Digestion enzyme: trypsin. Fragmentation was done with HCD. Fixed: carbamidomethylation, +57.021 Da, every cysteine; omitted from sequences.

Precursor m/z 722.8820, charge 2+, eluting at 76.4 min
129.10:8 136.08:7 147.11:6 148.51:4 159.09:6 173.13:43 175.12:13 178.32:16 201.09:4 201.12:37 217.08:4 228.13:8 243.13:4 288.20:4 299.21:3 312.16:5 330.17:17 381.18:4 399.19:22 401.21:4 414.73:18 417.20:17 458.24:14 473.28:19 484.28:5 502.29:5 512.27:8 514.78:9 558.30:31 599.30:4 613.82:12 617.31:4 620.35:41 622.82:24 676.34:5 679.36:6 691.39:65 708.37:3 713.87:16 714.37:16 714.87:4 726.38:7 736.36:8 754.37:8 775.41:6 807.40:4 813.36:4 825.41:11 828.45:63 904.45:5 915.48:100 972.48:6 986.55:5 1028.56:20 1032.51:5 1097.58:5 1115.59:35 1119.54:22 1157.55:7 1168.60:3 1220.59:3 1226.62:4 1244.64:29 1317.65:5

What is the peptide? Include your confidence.
SLESLSHAFGQIR
Estimated confidence: probable
Competing matches: SIESLSHAFGQIR (unlikely)
Mass alone cannot separate the I and L versions.

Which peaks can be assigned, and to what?
173.13,a2
175.12,y1
201.12,b2
217.08,ES internal
243.13,LE internal
288.20,y2
312.16,b3-18
330.17,b3
399.19,b4-18
414.73,y7^2
417.20,b4
458.24,y8^2
473.28,y4
512.27,b5-18
514.78,y9^2
558.30,y10^2
599.30,b6-18
613.82,y11-18^2
617.31,b6
620.35,y5
622.82,y11^2
679.36,y12^2
691.39,y6
713.87,precursor-18^2
714.37,precursor-18^2+i
726.38,a7
736.36,b7-18
754.37,b7
807.40,b8-18
825.41,b8
828.45,y7
915.48,y8
972.48,b9
1028.56,y9
1097.58,y10-18
1115.59,y10
1157.55,b11
1226.62,y11-18
1244.64,y11
Another precursor seems to contribute: VGAVSQEVVEAMAR (2+, m/z 723.37): b3 228.13, y6 676.34, y7 775.41, y8 904.45, y9 1032.51, y10 1119.54